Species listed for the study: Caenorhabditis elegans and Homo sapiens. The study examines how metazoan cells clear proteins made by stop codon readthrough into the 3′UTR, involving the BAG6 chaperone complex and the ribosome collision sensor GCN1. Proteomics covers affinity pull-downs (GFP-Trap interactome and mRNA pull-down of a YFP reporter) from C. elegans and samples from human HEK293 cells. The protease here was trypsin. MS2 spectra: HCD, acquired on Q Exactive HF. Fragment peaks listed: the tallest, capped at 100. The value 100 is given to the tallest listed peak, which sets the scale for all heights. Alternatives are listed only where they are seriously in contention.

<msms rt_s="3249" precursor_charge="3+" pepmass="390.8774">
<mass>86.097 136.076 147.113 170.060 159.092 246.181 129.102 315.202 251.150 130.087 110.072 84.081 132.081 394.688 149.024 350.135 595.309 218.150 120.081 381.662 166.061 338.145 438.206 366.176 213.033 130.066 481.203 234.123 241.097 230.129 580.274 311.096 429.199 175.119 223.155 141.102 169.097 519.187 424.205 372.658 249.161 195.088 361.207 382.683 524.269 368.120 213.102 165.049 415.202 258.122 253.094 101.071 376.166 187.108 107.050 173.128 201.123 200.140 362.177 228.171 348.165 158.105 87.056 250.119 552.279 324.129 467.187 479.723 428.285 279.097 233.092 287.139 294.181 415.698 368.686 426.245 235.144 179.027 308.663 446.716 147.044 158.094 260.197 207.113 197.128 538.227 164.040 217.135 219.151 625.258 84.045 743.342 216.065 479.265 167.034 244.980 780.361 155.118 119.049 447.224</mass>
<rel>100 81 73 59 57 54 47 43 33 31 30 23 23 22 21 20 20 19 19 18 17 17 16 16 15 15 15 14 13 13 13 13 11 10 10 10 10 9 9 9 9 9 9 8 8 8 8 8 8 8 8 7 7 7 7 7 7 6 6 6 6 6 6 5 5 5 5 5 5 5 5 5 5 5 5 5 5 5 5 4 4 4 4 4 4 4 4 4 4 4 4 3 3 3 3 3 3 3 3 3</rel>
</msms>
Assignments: y1 +K 147.113, y2 +A 218.150, y3 +P 315.202, y3 2+ 158.105, y4 +I 428.285, b2 +IH 251.150, b3 +D 366.176, b4 +D 481.203, b5 +V 580.274, b6 +Y 743.342, y1-H2O 129.102, y1-NH3 130.087, y2-H2O 200.140, y2-NH3 201.123, b3-H2O 348.165, a2 223.155, a5 552.279, HDD internal 368.120, HDDV internal 467.187, immonium K-NH3 84.081, immonium L/I 86.097, immonium H 110.072, immonium Y 136.076
Call: IHDDVYIPAK (0.99)
Chemical formula: C54H83N13O16 | Monoisotopic mass: 1169.6081 Da | Mass error: +2.0 ppm | Share of listed intensity explained: 43% | Bond coverage: 8 of 9 | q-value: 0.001 | From protein: glutathione transferase (gst-35, Q8T7Z3) | Species: Caenorhabditis elegans | Precursor neutral mass: 1169.610 Da | Order not shown by the fragments: I1-H2